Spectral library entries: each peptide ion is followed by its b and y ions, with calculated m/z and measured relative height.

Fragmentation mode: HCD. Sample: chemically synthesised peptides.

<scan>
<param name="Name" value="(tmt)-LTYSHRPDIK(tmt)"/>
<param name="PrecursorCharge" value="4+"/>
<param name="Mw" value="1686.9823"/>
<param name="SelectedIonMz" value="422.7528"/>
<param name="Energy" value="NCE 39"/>
<peak_list>
  <p mz="332.205" intensity="11" assignment="y(6)+++"/>
  <p mz="343.254" intensity="90" assignment="b(1)"/>
  <p mz="351.223" intensity="2" assignment="y(4)++"/>
  <p mz="361.215" intensity="3" assignment="y(7)+++"/>
  <p mz="376.276" intensity="57" assignment="y(1)"/>
  <p mz="400.551" intensity="6" assignment="b(8)+++"/>
  <p mz="429.274" intensity="21" assignment="y(5)++"/>
  <p mz="444.302" intensity="100" assignment="b(2)"/>
  <p mz="489.360" intensity="42" assignment="y(2)"/>
  <p mz="494.282" intensity="2" assignment="b(6)++"/>
  <p mz="497.803" intensity="43" assignment="y(6)++"/>
  <p mz="541.319" intensity="67" assignment="y(7)++"/>
  <p mz="600.322" intensity="10" assignment="b(8)++"/>
  <p mz="604.387" intensity="5" assignment="y(3)"/>
  <p mz="607.365" intensity="15" assignment="b(3)"/>
  <p mz="622.851" intensity="10" assignment="y(8)++"/>
  <p mz="673.375" intensity="3" assignment="y(9)++"/>
  <p mz="694.397" intensity="7" assignment="b(4)"/>
  <p mz="701.440" intensity="38" assignment="y(4)"/>
  <p mz="831.456" intensity="1" assignment="b(5)"/>
</peak_list>
</scan>

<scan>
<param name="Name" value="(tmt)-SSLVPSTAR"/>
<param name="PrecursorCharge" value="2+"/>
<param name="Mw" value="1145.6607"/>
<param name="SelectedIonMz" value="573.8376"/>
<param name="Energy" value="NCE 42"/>
<peak_list>
  <p mz="175.119" intensity="86" assignment="y(1)"/>
  <p mz="246.156" intensity="12" assignment="y(2)"/>
  <p mz="317.202" intensity="18" assignment="b(1)"/>
  <p mz="347.204" intensity="5" assignment="y(3)"/>
  <p mz="404.234" intensity="41" assignment="b(2)"/>
  <p mz="517.318" intensity="100" assignment="b(3)"/>
  <p mz="531.289" intensity="37" assignment="y(5)"/>
  <p mz="616.387" intensity="94" assignment="b(4)"/>
  <p mz="630.357" intensity="11" assignment="y(6)"/>
  <p mz="743.441" intensity="6" assignment="y(7)"/>
  <p mz="800.472" intensity="6" assignment="b(6)"/>
  <p mz="830.473" intensity="14" assignment="y(8)"/>
</peak_list>
</scan>

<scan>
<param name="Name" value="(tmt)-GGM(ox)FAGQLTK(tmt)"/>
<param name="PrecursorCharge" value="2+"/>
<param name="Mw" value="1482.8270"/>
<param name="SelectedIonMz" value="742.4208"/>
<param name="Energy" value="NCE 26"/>
<peak_list>
  <p mz="287.192" intensity="24" assignment="b(1)"/>
  <p mz="376.276" intensity="100" assignment="y(1)"/>
  <p mz="477.323" intensity="94" assignment="y(2)"/>
  <p mz="491.249" intensity="24" assignment="b(3)"/>
  <p mz="590.407" intensity="76" assignment="y(3)"/>
  <p mz="638.317" intensity="24" assignment="b(4)"/>
  <p mz="709.354" intensity="80" assignment="b(5)"/>
  <p mz="775.488" intensity="83" assignment="y(5)"/>
  <p mz="846.525" intensity="60" assignment="y(6)"/>
  <p mz="894.434" intensity="27" assignment="b(7)"/>
  <p mz="993.593" intensity="21" assignment="y(7)"/>
  <p mz="1007.518" intensity="72" assignment="b(8)"/>
  <p mz="1108.566" intensity="50" assignment="b(9)"/>
</peak_list>
</scan>

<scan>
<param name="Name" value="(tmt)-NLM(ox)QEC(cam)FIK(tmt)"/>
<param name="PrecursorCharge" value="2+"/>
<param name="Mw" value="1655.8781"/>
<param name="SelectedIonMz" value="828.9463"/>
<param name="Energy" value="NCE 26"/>
<peak_list>
  <p mz="344.213" intensity="21" assignment="b(1)"/>
  <p mz="376.276" intensity="42" assignment="y(1)"/>
  <p mz="457.297" intensity="21" assignment="b(2)"/>
  <p mz="489.360" intensity="11" assignment="y(2)"/>
  <p mz="604.333" intensity="5" assignment="b(3)"/>
  <p mz="636.428" intensity="11" assignment="y(3)"/>
  <p mz="796.459" intensity="100" assignment="y(4)"/>
  <p mz="861.434" intensity="11" assignment="b(5)"/>
  <p mz="925.501" intensity="11" assignment="y(5)"/>
  <p mz="1021.464" intensity="11" assignment="b(6)"/>
  <p mz="1053.560" intensity="11" assignment="y(6)"/>
  <p mz="1168.533" intensity="11" assignment="b(7)"/>
  <p mz="1200.595" intensity="11" assignment="y(7)"/>
  <p mz="1281.617" intensity="16" assignment="b(8)"/>
  <p mz="1313.679" intensity="5" assignment="y(8)"/>
</peak_list>
</scan>

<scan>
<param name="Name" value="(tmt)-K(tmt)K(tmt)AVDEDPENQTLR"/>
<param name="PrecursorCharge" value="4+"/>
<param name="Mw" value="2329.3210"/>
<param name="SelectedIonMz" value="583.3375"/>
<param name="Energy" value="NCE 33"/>
<peak_list>
  <p mz="175.119" intensity="5" assignment="y(1)"/>
  <p mz="288.203" intensity="1" assignment="y(2)"/>
  <p mz="339.246" intensity="2" assignment="b(3)+++"/>
  <p mz="372.269" intensity="3" assignment="b(4)+++"/>
  <p mz="389.251" intensity="4" assignment="y(3)"/>
  <p mz="410.611" intensity="32" assignment="b(5)+++"/>
  <p mz="429.227" intensity="10" assignment="y(7)++"/>
  <p mz="453.625" intensity="5" assignment="b(6)+++"/>
  <p mz="491.968" intensity="100" assignment="b(7)+++"/>
  <p mz="517.309" intensity="4" assignment="y(4)"/>
  <p mz="524.318" intensity="6" assignment="b(8)+++"/>
  <p mz="567.333" intensity="14" assignment="b(9)+++"/>
  <p mz="605.347" intensity="4" assignment="b(10)+++"/>
  <p mz="615.413" intensity="5" assignment="b(5)++"/>
  <p mz="631.352" intensity="14" assignment="y(5)"/>
  <p mz="648.033" intensity="1" assignment="b(11)+++"/>
  <p mz="679.934" intensity="3" assignment="b(6)++"/>
  <p mz="719.410" intensity="2" assignment="b(13)+++"/>
  <p mz="737.448" intensity="23" assignment="b(7)++"/>
  <p mz="760.395" intensity="5" assignment="y(6)"/>
  <p mz="850.495" intensity="3" assignment="b(9)++"/>
  <p mz="857.448" intensity="21" assignment="y(7)"/>
  <p mz="1101.517" intensity="2" assignment="y(9)"/>
</peak_list>
</scan>

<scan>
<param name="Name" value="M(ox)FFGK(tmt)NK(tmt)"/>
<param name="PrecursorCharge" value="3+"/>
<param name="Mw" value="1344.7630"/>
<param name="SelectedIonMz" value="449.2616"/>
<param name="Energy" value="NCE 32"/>
<peak_list>
  <p mz="295.111" intensity="8" assignment="b(2)"/>
  <p mz="376.276" intensity="22" assignment="y(1)"/>
  <p mz="424.292" intensity="9" assignment="y(3)++"/>
  <p mz="442.180" intensity="6" assignment="b(3)"/>
  <p mz="452.803" intensity="90" assignment="y(4)++"/>
  <p mz="490.319" intensity="13" assignment="y(2)"/>
  <p mz="526.337" intensity="100" assignment="y(5)++"/>
  <p mz="599.871" intensity="23" assignment="y(6)++"/>
</peak_list>
</scan>